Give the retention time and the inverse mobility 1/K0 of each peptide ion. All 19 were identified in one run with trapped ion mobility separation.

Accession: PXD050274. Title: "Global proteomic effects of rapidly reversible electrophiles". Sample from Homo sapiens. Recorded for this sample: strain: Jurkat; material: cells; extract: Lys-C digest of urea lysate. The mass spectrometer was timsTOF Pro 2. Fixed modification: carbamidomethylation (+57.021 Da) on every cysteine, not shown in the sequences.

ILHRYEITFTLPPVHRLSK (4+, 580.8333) RT 31.3 min; 1/K0 = 0.890
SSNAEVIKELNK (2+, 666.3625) RT 22.5 min; 1/K0 = 0.958
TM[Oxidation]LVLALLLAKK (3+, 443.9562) RT 42.2 min; 1/K0 = 0.744
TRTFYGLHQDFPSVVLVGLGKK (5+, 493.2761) RT 37.0 min; 1/K0 = 0.806
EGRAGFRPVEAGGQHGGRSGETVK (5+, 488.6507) RT 15.6 min; 1/K0 = 0.797
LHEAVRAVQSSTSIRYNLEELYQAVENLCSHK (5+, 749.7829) RT 44.0 min; 1/K0 = 0.975
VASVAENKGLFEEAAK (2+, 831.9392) RT 26.6 min; 1/K0 = 1.090
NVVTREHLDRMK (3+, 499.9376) RT 16.9 min; 1/K0 = 0.741
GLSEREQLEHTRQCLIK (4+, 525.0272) RT 23.3 min; 1/K0 = 0.778
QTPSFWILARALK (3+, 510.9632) RT 42.6 min; 1/K0 = 0.807
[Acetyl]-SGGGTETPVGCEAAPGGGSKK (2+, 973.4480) RT 20.2 min; 1/K0 = 1.138
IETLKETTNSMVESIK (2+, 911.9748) RT 30.6 min; 1/K0 = 1.136
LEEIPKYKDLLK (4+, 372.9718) RT 29.1 min; 1/K0 = 0.724
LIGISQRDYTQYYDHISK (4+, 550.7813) RT 31.0 min; 1/K0 = 0.795
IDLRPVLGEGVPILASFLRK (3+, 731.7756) RT 50.5 min; 1/K0 = 1.059
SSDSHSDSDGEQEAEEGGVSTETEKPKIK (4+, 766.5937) RT 18.7 min; 1/K0 = 0.931
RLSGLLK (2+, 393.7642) RT 21.9 min; 1/K0 = 0.772
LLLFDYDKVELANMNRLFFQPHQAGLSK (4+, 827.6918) RT 45.7 min; 1/K0 = 1.011
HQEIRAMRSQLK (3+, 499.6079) RT 16.1 min; 1/K0 = 0.763